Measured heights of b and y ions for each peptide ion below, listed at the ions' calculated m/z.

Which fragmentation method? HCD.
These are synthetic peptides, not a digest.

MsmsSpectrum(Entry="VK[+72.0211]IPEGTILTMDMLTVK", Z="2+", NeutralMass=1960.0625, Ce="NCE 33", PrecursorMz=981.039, mz=[147.113, 246.181, 300.192, 347.229, 413.276, 460.313, 591.353, 706.380, 774.904, 831.446, 837.421, 938.469, 1051.553, 1164.637, 1265.684, 1322.706, 1451.748, 1548.801, 1661.885], I=[3, 2, 100, 3, 18, 2, 6, 4, 4, 1, 4, 9, 10, 4, 2, 8, 3, 36, 5], ion=["y1", "y2", "b2", "y3", "b3", "y4", "y5", "y6", "y14^2", "y15^2", "y7", "y8", "y9", "y10", "y11", "y12", "y13", "y14", "y15"])

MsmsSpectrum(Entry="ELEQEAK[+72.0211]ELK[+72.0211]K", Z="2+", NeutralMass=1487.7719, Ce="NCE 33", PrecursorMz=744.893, mz=[147.113, 243.134, 347.229, 372.177, 460.313, 559.309, 589.356, 789.472, 860.509, 989.551, 1117.610, 1246.652], I=[47, 50, 58, 20, 38, 10, 49, 60, 100, 71, 40, 37], ion=["y1", "b2", "y2", "b3", "y3", "y8^2", "y4", "y5", "y6", "y7", "y8", "y9"])

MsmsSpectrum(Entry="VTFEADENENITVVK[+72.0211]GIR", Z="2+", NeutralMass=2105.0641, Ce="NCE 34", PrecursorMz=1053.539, mz=[175.119, 201.123, 288.203, 345.224, 545.341, 644.409, 743.477, 844.525, 957.609, 1071.652, 1200.695, 1314.738, 1443.780, 1558.807, 1629.844], I=[100, 40, 13, 41, 50, 64, 25, 89, 32, 68, 37, 57, 23, 55, 45], ion=["y1", "b2", "y2", "y3", "y4", "y5", "y6", "y7", "y8", "y9", "y10", "y11", "y12", "y13", "y14"])

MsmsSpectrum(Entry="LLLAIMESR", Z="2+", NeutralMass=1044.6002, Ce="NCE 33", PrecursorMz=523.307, mz=[175.119, 227.175, 262.151, 318.163, 340.259, 391.194, 411.297, 522.234, 635.318, 706.355, 819.439, 932.523], I=[9, 58, 19, 3, 11, 8, 3, 21, 39, 69, 100, 12], ion=["y1", "b2", "y2", "y5^2", "b3", "y3", "b4", "y4", "y5", "y6", "y7", "y8"])

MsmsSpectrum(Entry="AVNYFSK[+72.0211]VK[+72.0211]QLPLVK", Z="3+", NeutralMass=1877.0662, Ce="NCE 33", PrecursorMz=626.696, mz=[147.113, 171.113, 228.663, 246.181, 285.156, 359.265, 448.219, 449.292, 456.318, 569.402, 595.287, 598.884, 642.400, 682.320, 697.461, 882.436, 897.577, 981.504, 996.645, 1196.761, 1283.793, 1430.862], I=[23, 41, 3, 20, 29, 3, 10, 8, 100, 29, 9, 5, 2, 4, 34, 5, 52, 3, 35, 5, 16, 4], ion=["y1", "b2", "y4^2", "y2", "b3", "y3", "b4", "y7^2", "y4", "y5", "b5", "y9^2", "y10^2", "b6", "y6", "b7", "y7", "b8", "y8", "y9", "y10", "y11"])

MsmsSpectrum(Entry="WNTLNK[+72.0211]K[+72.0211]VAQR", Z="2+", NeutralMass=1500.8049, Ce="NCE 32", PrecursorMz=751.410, mz=[175.119, 301.130, 303.178, 337.203, 374.215, 402.177, 437.261, 473.283, 494.283, 515.261, 629.304, 658.370, 673.399, 829.420, 873.515, 987.558, 1100.642, 1201.690], I=[100, 19, 9, 2, 17, 28, 5, 16, 3, 5, 2, 1, 13, 5, 10, 30, 18, 12], ion=["y1", "b2", "y2", "y5^2", "y3", "b3", "y6^2", "y4", "y7^2", "b4", "b5", "y10^2", "y5", "b6", "y6", "y7", "y8", "y9"])

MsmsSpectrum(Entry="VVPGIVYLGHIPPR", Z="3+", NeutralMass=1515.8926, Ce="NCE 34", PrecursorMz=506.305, mz=[175.119, 199.144, 272.172, 310.187, 338.698, 369.224, 395.240, 476.772, 482.309, 526.306, 582.848, 611.359, 619.367, 659.885, 676.389, 789.473, 952.536, 1051.605, 1221.710], I=[49, 17, 12, 6, 6, 100, 5, 19, 25, 14, 6, 19, 15, 11, 53, 30, 47, 26, 6], ion=["y1", "b2", "y2", "y5^2", "y6^2", "y3", "y7^2", "y8^2", "y4", "y9^2", "y10^2", "y11^2", "y5", "y12^2", "y6", "y7", "y8", "y9", "y11"])

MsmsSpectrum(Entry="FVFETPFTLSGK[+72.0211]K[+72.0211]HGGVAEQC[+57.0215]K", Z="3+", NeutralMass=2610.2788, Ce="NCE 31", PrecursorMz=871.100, mz=[147.113, 247.144, 307.143, 367.679, 394.213, 424.700, 523.255, 564.245, 624.303, 713.866, 721.356, 721.856, 734.350, 848.393, 868.424, 939.475, 945.973, 1045.023, 1442.706, 1529.738], I=[14, 100, 3, 1, 16, 1, 13, 9, 5, 3, 1, 1, 1, 6, 1, 1, 1, 1, 2, 1], ion=["y1", "b2", "y2", "y6^2", "b3", "y8^2", "b4", "y4", "b5", "b12^2", "b6", "y12^2", "y6", "y8", "b7", "b16^2", "y16^2", "y18^2", "y12", "y13"])